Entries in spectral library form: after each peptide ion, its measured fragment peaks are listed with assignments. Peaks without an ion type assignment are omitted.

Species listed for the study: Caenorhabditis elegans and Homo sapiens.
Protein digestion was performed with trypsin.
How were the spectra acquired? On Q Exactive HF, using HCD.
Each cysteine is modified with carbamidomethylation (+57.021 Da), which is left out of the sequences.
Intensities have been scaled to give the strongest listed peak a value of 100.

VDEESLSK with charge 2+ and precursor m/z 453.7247
72.082 <100> [imm(V)]
84.045 <9> [imm(E-H2O)]
84.081 <27> [imm(K-NH3)]
86.097 <34> [imm(L/I)]
88.040 <8> [imm(D)]
102.056 <13> [imm(E)]
129.102 <27> [y1-H2O]
130.087 <20> [y1-NH3]
147.113 <29> [y1]
187.108 <14> [a2]
215.103 <11> [b2]
216.136 <5> [y2-H2O]
234.146 <14> [y2]
347.228 <4> [y3]
434.263 <9> [y4]
692.345 <8> [y6]
807.376 <16> [y7]
Estimated confidence: confident

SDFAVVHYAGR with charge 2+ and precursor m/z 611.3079
101.072 <13> [AG-CO internal]
110.072 <37> [imm(H)]
112.088 <7> [imm(R-NH3)]
120.081 <100> [imm(F)]
129.066 <9> [AG internal]
136.076 <34> [imm(Y)]
143.118 <8> [AV-CO internal]
158.093 <7> [y1-NH3]
171.113 <7> [AV internal]
175.072 <7> [a2]
175.119 <23> [y1]
203.067 <16> [b2]
219.113 <14> [FA internal]
237.134 <5> [VH internal]
263.103 <6> [DF internal]
302.155 <16> [y5++]
303.178 <7> [y3]
318.181 <8> [FAV internal]
350.135 <34> [b3]
351.688 <7> [y6++]
421.171 <24> [b4]
466.244 <20> [y4]
603.300 <36> [y5]
702.369 <40> [y6]
801.438 <17> [y7]
872.474 <12> [y8]
Estimated confidence: confident

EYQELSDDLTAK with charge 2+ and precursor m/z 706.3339
101.071 <59> [imm(Q)]
102.055 <23> [a1]
129.102 <97> [y1-H2O]
130.087 <56> [y1-NH3]
136.076 <77> [imm(Y)]
147.113 <100> [y1]
200.139 <10> [y2-H2O]
201.123 <35> [y2-NH3]
218.150 <19> [y2]
265.118 <38> [a2]
275.102 <23> [b2-H2O]
319.196 <21> [y3]
403.160 <33> [b3-H2O]
547.310 <12> [y5]
662.344 <20> [y6]
749.369 <43> [y7]
862.457 <21> [y8]
991.489 <14> [y9]
1102.541 <15> [y10-NH3]
Estimated confidence: confident

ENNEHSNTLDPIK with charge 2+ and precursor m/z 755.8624
110.072 <32> [imm(H)]
129.102 <38> [y1-H2O]
130.086 <29> [y1-NH3]
147.113 <83> [y1]
226.084 <12> [b2-H2O]
244.094 <14> [b2]
260.199 <17> [y2]
340.129 <11> [b3-H2O]
357.250 <100> [y3]
472.280 <16> [y4]
596.250 <9> [a5]
606.236 <6> [b5-H2O]
624.244 <12> [b5]
711.279 <6> [b6]
746.858 <8> [parent-H2O++]
747.364 <13> [parent-NH3++]
887.484 <19> [y8]
908.361 <8> [b8-H2O]
1024.562 <13> [y9]
1136.477 <13> [b10-H2O]
1137.480 <13> [b10-H2O 13C]
1154.461 <22> [b10]
Estimated confidence: confident